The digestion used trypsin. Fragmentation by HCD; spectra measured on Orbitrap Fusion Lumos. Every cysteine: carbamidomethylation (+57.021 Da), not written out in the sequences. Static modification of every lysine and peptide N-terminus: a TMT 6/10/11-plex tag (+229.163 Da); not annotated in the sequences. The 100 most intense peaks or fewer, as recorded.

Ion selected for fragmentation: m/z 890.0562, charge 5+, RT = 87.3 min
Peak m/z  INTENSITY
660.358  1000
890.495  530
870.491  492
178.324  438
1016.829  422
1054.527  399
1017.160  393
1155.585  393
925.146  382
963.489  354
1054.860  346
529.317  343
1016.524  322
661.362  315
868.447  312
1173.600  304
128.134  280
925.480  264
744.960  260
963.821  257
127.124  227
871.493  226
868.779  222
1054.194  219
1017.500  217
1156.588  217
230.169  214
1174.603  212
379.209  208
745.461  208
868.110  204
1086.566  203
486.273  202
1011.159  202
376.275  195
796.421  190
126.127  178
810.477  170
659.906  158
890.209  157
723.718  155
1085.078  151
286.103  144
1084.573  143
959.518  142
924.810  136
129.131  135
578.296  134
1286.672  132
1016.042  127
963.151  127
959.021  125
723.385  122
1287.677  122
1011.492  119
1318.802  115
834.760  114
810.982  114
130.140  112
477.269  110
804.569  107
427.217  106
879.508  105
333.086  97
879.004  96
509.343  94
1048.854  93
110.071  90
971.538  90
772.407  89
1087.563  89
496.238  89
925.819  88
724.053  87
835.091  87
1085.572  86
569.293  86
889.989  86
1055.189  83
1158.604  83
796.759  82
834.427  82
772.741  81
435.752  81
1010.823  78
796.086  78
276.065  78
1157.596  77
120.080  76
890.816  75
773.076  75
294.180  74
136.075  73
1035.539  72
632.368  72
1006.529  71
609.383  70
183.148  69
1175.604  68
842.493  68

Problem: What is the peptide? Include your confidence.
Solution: IGEMPLTDSILCDGLTDAFHNCHMGITAENVAKK - 99%

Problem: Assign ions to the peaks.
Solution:
m/z 376.275: y1
m/z 804.569: y3
m/z 509.343: y5(2+)
m/z 609.383: y7(2+)
m/z 1318.802: y8
m/z 659.906: y8(2+)
m/z 744.960: y10(2+)
m/z 810.477: y11(2+)
m/z 879.004: y12(2+)
m/z 959.021: y13(2+)
m/z 1016.042: y14(2+)
m/z 1084.573: y15(2+)
m/z 723.385: y15(3+)
m/z 772.407: y16(3+)
m/z 796.086: y17(3+)
m/z 834.427: y18(3+)
m/z 868.110: y19(3+)
m/z 924.810: y21(3+)
m/z 963.151: y22(3+)
m/z 1054.194: y24(3+)
m/z 529.317: b3
m/z 660.358: b4
m/z 870.491: b6
m/z 971.538: b7
m/z 1086.566: b8
m/z 1173.600: b9
m/z 1286.672: b10
m/z 1155.585: b9-H2O
m/z 842.493: a6
m/z 276.065: int. CD
m/z 333.086: int. CDG
m/z 427.217: int. PLTD
m/z 110.071: immonium H
m/z 120.080: immonium F
m/z 230.169: intact tag
m/z 126.127: reporter
m/z 127.124: reporter
m/z 128.134: reporter
m/z 129.131: reporter
m/z 130.140: reporter
m/z 661.362: b4 isotope
m/z 723.718: y15(3+) isotope
m/z 724.053: y15(3+) 2nd isotope
m/z 745.461: y10(2+) isotope
m/z 772.741: y16(3+) isotope
m/z 773.076: y16(3+) 2nd isotope
m/z 796.421: y17(3+) isotope
m/z 796.759: y17(3+) 2nd isotope
m/z 810.982: y11(2+) isotope
m/z 834.760: y18(3+) isotope
m/z 835.091: y18(3+) 2nd isotope
m/z 868.447: y19(3+) isotope
m/z 868.779: y19(3+) 2nd isotope
m/z 871.493: b6 isotope
m/z 879.508: y12(2+) isotope
m/z 925.146: y21(3+) isotope
m/z 925.480: y21(3+) 2nd isotope
m/z 925.819: y21(3+) 3rd isotope
m/z 959.518: y13(2+) isotope
m/z 963.489: y22(3+) isotope
m/z 963.821: y22(3+) 2nd isotope
m/z 1054.527: y24(3+) isotope
m/z 1054.860: y24(3+) 2nd isotope
m/z 1055.189: y24(3+) 3rd isotope
m/z 1085.078: y15(2+) isotope
m/z 1085.572: y15(2+) 2nd isotope
m/z 1087.563: b8 isotope
m/z 1156.588: b9-H2O isotope
m/z 1157.596: b9-H2O 2nd isotope
m/z 1158.604: b9-H2O 3rd isotope
m/z 1174.603: b9 isotope
m/z 1175.604: b9 2nd isotope
m/z 1287.677: b10 isotope

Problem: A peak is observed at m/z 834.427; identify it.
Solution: The ion y18(3+) accounts for m/z 834.427: the last 18 residues (DAFHNCHMGITAENVAKK), charge 3+.

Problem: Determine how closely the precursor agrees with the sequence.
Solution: The calculated m/z comes out at 890.0565, for an error of -0.3 ppm.

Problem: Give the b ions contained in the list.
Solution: b3, b4, b6, b7, b8, b9 and b10.